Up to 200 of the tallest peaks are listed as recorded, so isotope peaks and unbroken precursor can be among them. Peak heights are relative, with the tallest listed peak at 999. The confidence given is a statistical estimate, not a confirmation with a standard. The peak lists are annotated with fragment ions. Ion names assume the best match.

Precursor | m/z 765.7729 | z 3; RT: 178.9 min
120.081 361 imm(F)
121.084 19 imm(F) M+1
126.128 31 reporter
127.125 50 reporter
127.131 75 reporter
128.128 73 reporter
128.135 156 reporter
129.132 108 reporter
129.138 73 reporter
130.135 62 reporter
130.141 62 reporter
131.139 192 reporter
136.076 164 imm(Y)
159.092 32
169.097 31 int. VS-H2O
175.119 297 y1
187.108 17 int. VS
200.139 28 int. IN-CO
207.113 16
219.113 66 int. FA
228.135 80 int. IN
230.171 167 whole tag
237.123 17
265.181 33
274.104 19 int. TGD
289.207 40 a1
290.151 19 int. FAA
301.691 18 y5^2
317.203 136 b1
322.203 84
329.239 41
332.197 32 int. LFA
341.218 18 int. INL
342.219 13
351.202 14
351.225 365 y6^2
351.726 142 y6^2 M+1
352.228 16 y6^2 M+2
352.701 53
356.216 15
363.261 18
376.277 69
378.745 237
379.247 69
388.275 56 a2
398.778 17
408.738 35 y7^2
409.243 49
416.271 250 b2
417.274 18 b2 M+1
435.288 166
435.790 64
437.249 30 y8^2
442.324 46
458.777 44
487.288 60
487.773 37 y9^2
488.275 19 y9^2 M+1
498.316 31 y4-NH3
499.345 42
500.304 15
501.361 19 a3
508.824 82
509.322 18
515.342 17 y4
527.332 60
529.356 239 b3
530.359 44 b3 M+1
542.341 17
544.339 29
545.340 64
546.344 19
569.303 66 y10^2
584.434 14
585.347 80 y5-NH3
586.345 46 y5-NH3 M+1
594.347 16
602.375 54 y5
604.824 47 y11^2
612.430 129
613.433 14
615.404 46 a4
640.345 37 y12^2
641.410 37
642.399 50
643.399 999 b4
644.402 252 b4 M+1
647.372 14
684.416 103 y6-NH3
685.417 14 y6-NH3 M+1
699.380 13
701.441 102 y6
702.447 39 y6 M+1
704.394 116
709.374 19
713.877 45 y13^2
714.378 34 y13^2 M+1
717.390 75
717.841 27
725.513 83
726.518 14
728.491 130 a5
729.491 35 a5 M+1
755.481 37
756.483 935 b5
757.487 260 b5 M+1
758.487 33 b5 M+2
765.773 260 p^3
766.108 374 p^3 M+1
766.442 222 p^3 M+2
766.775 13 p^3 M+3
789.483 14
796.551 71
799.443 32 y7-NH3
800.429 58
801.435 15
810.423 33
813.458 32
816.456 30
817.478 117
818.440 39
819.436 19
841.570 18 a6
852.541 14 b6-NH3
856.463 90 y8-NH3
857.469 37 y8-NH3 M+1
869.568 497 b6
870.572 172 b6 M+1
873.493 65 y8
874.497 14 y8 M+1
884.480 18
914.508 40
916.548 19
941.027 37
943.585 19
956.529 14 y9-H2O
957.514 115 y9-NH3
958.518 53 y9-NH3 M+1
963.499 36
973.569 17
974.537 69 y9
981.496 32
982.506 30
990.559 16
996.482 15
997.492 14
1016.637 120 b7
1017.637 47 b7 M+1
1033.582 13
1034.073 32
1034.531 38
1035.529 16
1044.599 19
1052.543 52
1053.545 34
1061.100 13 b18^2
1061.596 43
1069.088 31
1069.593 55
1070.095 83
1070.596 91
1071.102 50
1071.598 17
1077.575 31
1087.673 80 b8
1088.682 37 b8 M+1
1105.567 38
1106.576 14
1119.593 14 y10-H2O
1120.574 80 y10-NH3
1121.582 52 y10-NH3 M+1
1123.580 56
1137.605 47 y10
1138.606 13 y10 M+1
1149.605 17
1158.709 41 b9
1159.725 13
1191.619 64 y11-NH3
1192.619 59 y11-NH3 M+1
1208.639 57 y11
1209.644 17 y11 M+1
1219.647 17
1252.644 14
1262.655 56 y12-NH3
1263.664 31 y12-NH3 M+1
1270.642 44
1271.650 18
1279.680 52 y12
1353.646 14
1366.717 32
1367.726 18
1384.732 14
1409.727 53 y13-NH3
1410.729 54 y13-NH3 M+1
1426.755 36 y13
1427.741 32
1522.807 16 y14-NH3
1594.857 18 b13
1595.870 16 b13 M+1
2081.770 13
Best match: [TMT6plex]-SVINLLFAAYTGDVSALRR
Confidence in the match: very high
Monoisotopic mass: 2294.2950 Da | Precursor error: +0.8 ppm | Matched intensity: 73% | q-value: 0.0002 | Protein's organism: Homo sapiens | Neutral mass: 2294.297 Da

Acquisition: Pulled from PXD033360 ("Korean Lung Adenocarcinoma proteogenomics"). Species sampled: Homo sapiens. The sample: material: lung tissue; clinical group: never-smoker lung adenocarcinoma without EGFR or ALK alteration; extract: tryptic peptides, high-pH reversed-phase fraction, global proteome; fraction: 17. enzyme=trypsin. Fragmentation was carried out by HCD, with Q Exactive as the instrument.